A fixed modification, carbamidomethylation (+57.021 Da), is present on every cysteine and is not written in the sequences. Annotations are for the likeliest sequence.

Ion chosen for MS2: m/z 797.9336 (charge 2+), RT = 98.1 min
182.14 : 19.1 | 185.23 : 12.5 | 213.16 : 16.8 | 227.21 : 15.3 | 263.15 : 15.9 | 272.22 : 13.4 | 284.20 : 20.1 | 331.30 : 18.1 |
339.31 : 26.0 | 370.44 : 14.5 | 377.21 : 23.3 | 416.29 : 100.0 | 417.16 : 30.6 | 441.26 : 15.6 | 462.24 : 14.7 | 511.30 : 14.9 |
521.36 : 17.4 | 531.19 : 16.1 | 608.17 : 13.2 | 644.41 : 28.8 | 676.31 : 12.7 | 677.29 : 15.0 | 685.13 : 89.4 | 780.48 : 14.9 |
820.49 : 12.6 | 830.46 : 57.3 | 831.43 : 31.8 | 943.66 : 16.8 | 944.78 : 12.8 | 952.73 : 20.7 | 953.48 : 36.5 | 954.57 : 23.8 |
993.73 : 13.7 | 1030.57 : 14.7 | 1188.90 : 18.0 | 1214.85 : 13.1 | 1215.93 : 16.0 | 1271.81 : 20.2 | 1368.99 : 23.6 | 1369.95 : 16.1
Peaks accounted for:
- y4, 416.29
- y13++, 685.13
- y7, 830.46
- y7 isotope, 831.43
- y4 isotope, 417.16
- y6, 644.41
- y13, 1368.99
- y12, 1271.81
- y8, 943.66
- y13 isotope, 1369.95
- y5, 531.19
- b2, 227.21
- y9, 1030.57
- y11++, 608.17
- y11, 1214.85
- y8 isotope, 944.78
Plausible peptides:
* ILPGPSSLWLDPSGR (prob. 0.99)
Chemical formula: C73H115N19O21 | Mass error: +0.7 ppm | Bonds covered: 9 of 14 | From protein: FAD-dependent oxidoreductase 2 FAD-binding domain-containing protein (DR_A0238, Q9RYS0) | Measured neutral mass: 1593.853 Da

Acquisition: Protease: trypsin. Ions fragmented via HCD. Expect fragment mass errors of up to 0.5 m/z.